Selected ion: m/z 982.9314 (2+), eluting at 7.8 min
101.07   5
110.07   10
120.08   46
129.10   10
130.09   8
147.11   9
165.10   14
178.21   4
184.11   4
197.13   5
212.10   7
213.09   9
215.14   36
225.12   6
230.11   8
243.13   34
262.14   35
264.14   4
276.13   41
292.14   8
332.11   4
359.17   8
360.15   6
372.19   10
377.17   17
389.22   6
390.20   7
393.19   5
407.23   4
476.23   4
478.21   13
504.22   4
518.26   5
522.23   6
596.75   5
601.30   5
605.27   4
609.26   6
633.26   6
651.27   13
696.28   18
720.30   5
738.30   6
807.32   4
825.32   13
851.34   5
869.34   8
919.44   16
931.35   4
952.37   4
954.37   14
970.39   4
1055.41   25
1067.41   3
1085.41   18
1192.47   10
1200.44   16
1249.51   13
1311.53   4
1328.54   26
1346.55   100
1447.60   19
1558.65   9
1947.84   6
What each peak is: 147.11 = y1; 262.14 = y2; 377.17 = y3; 478.21 = y4; 609.26 = y5; 696.28 = y6; 825.32 = y7; 954.37 = y8; 1055.41 = y9; 1192.47 = y10; 596.75 = y10^2; 1249.51 = y11; 1346.55 = y12; 1447.60 = y13; 243.13 = b2; 390.20 = b3; 518.26 = b4; 129.10 = y1-H2O; 130.09 = y1-NH3; 807.32 = y7-H2O; 1328.54 = y12-H2O; 1558.65 = y14-NH3; 225.12 = b2-H2O; 372.19 = b3-H2O; 601.30 = b5-H2O; 215.14 = a2; 212.10 = internal QT-H2O; 230.11 = internal QT; 276.13 = internal FQ; 292.14 = internal PGH; 332.11 = internal TDD; 389.22 = internal LFQ; 393.19 = internal TPGH; 522.23 = internal PGHTE; 651.27 = internal PGHTEE; 101.07 = imm. Q; 110.07 = imm. H; 120.08 = imm. F
Proposed sequence: ELFQTPGHTEESMTDDK, secure
Modifications: none; Theoretical neutral mass: 1963.8469 Da; Precursor mass error: +0.7 ppm; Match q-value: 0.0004

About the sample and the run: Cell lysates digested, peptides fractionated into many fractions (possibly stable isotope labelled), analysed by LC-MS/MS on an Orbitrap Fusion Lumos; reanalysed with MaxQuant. Digested with trypsin. The instrument in this experiment was Orbitrap Fusion Lumos.